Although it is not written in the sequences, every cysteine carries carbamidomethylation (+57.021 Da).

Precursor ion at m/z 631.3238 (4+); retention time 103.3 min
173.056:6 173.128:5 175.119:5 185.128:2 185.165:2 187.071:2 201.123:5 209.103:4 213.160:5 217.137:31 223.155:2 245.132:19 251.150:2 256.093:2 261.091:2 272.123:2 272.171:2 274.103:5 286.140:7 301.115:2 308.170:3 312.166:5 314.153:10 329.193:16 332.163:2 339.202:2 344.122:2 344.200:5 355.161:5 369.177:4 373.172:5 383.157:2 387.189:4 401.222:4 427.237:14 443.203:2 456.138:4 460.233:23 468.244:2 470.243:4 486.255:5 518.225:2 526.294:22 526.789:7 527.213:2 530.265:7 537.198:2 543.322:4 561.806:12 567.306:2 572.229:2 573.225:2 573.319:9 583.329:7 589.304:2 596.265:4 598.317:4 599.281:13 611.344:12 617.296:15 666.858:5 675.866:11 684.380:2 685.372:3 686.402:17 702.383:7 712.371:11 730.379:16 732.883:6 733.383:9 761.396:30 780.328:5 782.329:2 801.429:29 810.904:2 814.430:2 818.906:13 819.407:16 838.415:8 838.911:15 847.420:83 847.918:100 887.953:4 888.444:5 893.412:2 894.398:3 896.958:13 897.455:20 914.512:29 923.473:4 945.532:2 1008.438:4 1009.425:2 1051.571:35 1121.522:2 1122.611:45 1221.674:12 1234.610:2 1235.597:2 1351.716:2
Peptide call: MLVGESLVGDGNEVAHIDLIMGPR, 0.99
Matched intensity: 86% | Backbone bonds with an ion: 22 of 23 | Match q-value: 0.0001 | Observed mass: 2521.266 Da | Residues the ladder does not order: M1-L2
Labelled peaks:
| m/z | ion |
|---|---|
| 173.056 | int. GD |
| 173.128 | int. SL-CO |
| 175.119 | y_1 |
| 185.165 | int. LV-CO |
| 187.071 | int. GE |
| 201.123 | int. SL |
| 209.103 | int. AH |
| 213.160 | int. LV |
| 217.137 | a_2 |
| 223.155 | int. HI-CO |
| 245.132 | b_2 |
| 251.150 | int. HI |
| 256.093 | int. GES-H2O |
| 272.123 | int. VGD |
| 272.171 | y_2 |
| 274.103 | int. GES |
| 286.140 | int. VGE |
| 301.115 | int. GNE |
| 308.170 | int. VAH |
| 312.166 | y_3-NH3 |
| 329.193 | y_3 |
| 344.122 | int. GDGN |
| 344.200 | b_3 |
| 373.172 | int. VGES |
| 387.189 | int. GESL |
| 401.222 | b_4 |
| 443.203 | y_4-NH3 |
| 460.233 | y_4 |
| 526.294 | y_9^2 |
| 530.265 | b_5 |
| 561.806 | y_10^2 |
| 573.319 | y_5 |
| 589.304 | a_6 |
| 599.281 | b_6-H2O |
| 611.344 | y_11^2 |
| 617.296 | b_6 |
| 666.858 | y_12-H2O^2 |
| 675.866 | y_12^2 |
| 686.402 | y_6 |
| 702.383 | a_7 |
| 712.371 | b_7-H2O |
| 730.379 | b_7 |
| 732.883 | y_13^2 |
| 733.383 | y_13^2 M+1 |
| 761.396 | y_14^2 |
| 801.429 | y_7 |
| 818.906 | y_15^2 |
| 819.407 | y_15^2 M+1 |
| 838.415 | y_16-H2O^2 |
| 838.911 | y_16-NH3^2 |
| 847.420 | y_16^2 |
| 847.918 | y_16^2 M+1 |
| 887.953 | y_17-H2O^2 |
| 888.444 | y_17-NH3^2 |
| 896.958 | y_17^2 |
| 897.455 | y_17^2 M+1 |
| 914.512 | y_8 |
| 1051.571 | y_9 |
| 1122.611 | y_10 |
| 1221.674 | y_11 |

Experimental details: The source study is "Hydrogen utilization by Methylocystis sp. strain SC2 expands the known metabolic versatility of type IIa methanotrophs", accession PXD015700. Taxon: Methylocystis hydrogenophila. Sample conditions: strain: SC2; material: cells. The proteins had been digested by trypsin. Note that the instrument was Q Exactive.